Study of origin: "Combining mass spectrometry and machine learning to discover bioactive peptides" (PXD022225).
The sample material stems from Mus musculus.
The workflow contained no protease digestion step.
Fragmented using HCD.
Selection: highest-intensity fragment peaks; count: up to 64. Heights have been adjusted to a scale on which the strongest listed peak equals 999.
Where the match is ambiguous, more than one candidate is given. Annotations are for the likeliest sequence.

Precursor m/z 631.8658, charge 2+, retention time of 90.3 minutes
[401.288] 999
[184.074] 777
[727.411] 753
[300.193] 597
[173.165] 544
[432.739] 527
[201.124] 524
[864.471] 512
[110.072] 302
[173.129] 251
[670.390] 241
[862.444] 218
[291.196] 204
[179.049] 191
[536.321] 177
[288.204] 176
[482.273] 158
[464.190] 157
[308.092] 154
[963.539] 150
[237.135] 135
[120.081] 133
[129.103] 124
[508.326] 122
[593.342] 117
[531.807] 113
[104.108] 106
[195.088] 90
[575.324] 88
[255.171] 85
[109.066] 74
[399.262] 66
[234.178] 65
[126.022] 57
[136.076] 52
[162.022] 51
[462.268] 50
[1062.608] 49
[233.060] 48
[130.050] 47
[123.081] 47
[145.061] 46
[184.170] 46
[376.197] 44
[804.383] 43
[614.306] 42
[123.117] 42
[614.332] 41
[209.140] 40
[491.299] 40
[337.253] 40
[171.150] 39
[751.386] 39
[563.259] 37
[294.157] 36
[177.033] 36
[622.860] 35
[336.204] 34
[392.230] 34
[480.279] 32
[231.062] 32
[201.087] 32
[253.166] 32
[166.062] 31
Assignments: y2 +RL at 288.20; y3 +I at 401.29; y6 +PGD at 670.39; y7 +G at 727.41; y8 +H at 864.47; y8++ at 432.74; y9 +V at 963.54; y9++ at 482.27; y10 +V at 1062.61; y10++ at 531.81; b2 +SL at 201.12; b3 +V at 300.19; b4 +V at 399.26; b5 +H at 536.32; b6 +G at 593.34; b9 +PGD at 862.44; a2 at 173.13; a5 at 508.33; prec-H2O++ at 622.86; int(HG) at 195.09; int(VH-CO) at 209.14; int(VH) at 237.14; int(VHG) at 294.16; int(VVH) at 336.20; imm H at 110.07
Best candidate: SLVVHGPGDIRL
Est. probability: 0.99
Molecular formula: C56H95N17O16
Monoisotopic mass: 1261.7143 Da
Share of listed intensity explained: 63%
Order not shown by the fragments: S1-L2, P7-D9, R11-L12